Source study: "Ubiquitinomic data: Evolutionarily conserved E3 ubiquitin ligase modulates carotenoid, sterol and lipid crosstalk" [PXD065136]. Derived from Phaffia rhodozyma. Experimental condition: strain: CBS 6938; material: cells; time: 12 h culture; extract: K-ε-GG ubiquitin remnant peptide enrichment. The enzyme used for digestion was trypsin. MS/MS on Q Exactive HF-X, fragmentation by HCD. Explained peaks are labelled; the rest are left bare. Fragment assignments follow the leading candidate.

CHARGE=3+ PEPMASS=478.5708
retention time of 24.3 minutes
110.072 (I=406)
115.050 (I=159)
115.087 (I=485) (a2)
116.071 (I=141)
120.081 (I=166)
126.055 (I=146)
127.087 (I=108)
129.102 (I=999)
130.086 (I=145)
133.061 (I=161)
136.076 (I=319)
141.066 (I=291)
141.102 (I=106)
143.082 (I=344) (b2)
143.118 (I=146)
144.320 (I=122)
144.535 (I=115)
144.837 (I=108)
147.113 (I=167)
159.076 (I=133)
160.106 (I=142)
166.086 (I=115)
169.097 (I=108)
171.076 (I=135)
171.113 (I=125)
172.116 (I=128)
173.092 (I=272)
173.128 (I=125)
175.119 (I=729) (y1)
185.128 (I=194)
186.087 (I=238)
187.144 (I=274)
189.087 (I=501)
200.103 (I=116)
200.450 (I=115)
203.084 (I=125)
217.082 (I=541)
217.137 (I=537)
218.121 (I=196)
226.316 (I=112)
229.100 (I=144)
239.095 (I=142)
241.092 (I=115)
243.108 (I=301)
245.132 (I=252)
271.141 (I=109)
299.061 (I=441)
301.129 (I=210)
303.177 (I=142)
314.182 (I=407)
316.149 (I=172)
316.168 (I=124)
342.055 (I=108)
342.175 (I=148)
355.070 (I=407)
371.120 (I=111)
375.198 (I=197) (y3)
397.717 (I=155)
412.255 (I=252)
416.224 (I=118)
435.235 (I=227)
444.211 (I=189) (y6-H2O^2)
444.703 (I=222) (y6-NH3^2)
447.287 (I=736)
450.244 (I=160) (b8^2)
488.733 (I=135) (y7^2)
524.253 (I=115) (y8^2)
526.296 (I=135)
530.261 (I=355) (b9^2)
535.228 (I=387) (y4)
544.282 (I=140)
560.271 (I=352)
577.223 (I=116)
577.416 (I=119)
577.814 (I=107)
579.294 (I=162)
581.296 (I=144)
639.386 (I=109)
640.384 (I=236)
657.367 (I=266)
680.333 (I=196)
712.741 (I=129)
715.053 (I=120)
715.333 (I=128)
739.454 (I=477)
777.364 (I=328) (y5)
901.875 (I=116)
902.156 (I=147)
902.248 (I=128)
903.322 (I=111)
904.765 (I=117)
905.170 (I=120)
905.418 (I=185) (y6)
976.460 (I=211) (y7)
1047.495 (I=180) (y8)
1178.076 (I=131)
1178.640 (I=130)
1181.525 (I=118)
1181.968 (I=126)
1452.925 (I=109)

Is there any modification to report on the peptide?
Yes, it bears a diglycine remnant of ubiquitin on K8 and carbamidomethylation on C9.

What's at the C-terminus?
The residue is arginine (R).

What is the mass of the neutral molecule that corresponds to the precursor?
Result 1432.691 Da; calc: (m/z − 1.00728) × 3.

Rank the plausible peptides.
1) AAMLAAQK(gg)C(cam)AER (99%)

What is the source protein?
40s ribosomal protein s14 (A0A0F7SJD1), residues 83 to 94.

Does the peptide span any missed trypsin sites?
Missed sites: 0.

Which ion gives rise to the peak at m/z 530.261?
mz=530.261; ion=b9^2; description=the first 9 residues (AAMLAAQKC), charge 2+